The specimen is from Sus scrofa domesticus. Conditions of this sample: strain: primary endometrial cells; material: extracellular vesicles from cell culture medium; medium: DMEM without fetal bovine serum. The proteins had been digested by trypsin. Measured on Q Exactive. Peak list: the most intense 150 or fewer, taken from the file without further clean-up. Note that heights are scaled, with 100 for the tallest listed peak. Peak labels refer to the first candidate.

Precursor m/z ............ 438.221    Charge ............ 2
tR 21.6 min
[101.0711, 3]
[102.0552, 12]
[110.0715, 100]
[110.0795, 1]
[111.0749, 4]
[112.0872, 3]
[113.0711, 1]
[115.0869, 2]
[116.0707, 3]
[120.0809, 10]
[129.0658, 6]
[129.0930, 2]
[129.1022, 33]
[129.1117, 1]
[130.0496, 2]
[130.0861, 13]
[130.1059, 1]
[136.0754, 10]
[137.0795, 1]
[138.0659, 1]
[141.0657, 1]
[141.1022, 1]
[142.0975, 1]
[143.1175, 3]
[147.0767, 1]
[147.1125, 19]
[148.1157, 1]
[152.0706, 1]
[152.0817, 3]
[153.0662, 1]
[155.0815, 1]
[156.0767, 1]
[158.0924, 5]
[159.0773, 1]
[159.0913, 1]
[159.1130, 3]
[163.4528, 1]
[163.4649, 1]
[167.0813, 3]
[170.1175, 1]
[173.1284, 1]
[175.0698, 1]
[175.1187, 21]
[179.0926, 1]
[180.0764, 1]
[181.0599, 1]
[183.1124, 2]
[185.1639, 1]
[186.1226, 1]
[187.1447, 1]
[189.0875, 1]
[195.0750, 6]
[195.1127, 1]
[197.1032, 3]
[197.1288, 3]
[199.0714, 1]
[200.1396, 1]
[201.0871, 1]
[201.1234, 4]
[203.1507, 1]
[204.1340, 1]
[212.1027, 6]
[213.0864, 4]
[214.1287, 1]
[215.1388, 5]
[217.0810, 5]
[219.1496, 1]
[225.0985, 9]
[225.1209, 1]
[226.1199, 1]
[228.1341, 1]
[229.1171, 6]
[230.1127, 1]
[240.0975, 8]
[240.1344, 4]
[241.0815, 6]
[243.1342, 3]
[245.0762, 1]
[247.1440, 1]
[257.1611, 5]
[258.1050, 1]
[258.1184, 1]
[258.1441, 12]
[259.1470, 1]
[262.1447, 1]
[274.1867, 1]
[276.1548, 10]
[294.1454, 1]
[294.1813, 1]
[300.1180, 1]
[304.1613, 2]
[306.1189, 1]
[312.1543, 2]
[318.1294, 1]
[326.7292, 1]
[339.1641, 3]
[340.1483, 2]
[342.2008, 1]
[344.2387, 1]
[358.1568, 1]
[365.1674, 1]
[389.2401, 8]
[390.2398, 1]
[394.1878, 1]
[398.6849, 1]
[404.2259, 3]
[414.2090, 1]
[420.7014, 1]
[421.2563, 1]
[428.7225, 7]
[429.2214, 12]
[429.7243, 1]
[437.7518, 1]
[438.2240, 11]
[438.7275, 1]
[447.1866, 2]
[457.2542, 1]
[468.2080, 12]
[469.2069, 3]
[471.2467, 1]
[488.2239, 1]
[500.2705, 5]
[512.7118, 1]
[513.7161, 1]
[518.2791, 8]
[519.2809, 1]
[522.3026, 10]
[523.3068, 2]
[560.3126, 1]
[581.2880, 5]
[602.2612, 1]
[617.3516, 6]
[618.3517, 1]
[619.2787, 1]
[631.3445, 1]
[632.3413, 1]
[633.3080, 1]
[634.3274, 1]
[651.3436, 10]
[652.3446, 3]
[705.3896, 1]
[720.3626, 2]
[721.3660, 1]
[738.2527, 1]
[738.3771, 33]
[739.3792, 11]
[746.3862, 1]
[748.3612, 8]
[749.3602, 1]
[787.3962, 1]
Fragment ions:
* 102.0552 = imm(E)
* 110.0715 = imm(H)
* 111.0749 = imm(H) M+1
* 112.0872 = imm(R-NH3)
* 120.0809 = imm(F)
* 129.1117 = imm(R)
* 158.0924 = y1-NH3
* 175.1187 = y1
* 189.0875 = int(SE-CO)
* 197.1032 = a2
* 199.0714 = int(SE-H2O)
* 217.0810 = int(SE)
* 219.1496 = int(FV-CO)
* 225.0985 = b2
* 247.1440 = int(FV)
* 257.1611 = y2-NH3
* 274.1867 = y2
* 300.1180 = int(SET-H2O)
* 318.1294 = int(SET)
* 404.2259 = y3-NH3
* 421.2563 = y3
* 429.2214 = precursor-H2O^2
* 429.7243 = precursor-H2O^2 M+1
* 438.2240 = precursor^2
* 438.7275 = precursor^2 M+1
* 522.3026 = y4
* 523.3068 = y4 M+1
* 602.2612 = b5
* 651.3436 = y5
* 652.3446 = y5 M+1
* 720.3626 = y6-H2O
* 721.3660 = y6-H2O M+1
* 738.3771 = y6
* 739.3792 = y6 M+1
Leading candidate: HSETFVR
P(correct): 99%
Mods: none
Molecular formula: C38H58N12O12
Monoisotopic mass: 874.4297 Da
Precursor neutral mass: 874.427 Da